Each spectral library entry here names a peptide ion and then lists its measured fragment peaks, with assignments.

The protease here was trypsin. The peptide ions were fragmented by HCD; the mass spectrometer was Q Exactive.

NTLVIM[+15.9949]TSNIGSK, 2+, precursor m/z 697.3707
[
96.77 = 0.17
101.07 = 0.18
112.05 = 0.15
120.08 = 0.31
126.06 = 0.13
129.10 = 0.31 y1-H2O
136.06 = 0.14
136.08 = 0.34
143.12 = 0.12
147.11 = 0.16 y1
157.13 = 0.13
159.11 = 0.16
171.08 = 0.11
175.12 = 0.28
185.17 = 0.12
187.11 = 0.24
188.10 = 0.27 a2
195.08 = 0.11
198.09 = 0.18 b2-H2O
201.12 = 0.11
213.16 = 0.11
215.14 = 0.11
216.10 = 0.67 b2
232.14 = 0.13
234.12 = 0.41
254.11 = 0.50
259.08 = 0.16
262.12 = 0.15
272.12 = 0.31
283.18 = 0.12
291.17 = 0.21 y3
301.19 = 0.27 a3
311.17 = 0.42 b3-H2O
329.18 = 0.73 b3
385.21 = 0.26
428.25 = 0.37 b4
454.23 = 0.13
469.25 = 0.20
472.24 = 0.14
483.75 = 0.14 y9 2+
531.29 = 0.12
533.25 = 0.48
537.75 = 0.21
632.32 = 0.13
688.34 = 0.23
688.84 = 0.15
706.37 = 0.33 y7
765.39 = 0.16
789.41 = 0.21 b7
830.41 = 0.17
831.44 = 0.12
853.41 = 0.54 y8
866.44 = 0.22
902.49 = 0.29 y9-CH4SO
921.40 = 0.17
944.45 = 0.15
945.46 = 0.17
946.47 = 0.18
966.49 = 1.00 y9
1001.57 = 0.18 y10-CH4SO
1008.44 = 0.22
1065.56 = 0.55 y10
1131.55 = 0.24
1178.66 = 0.15
]
Match probability: 99%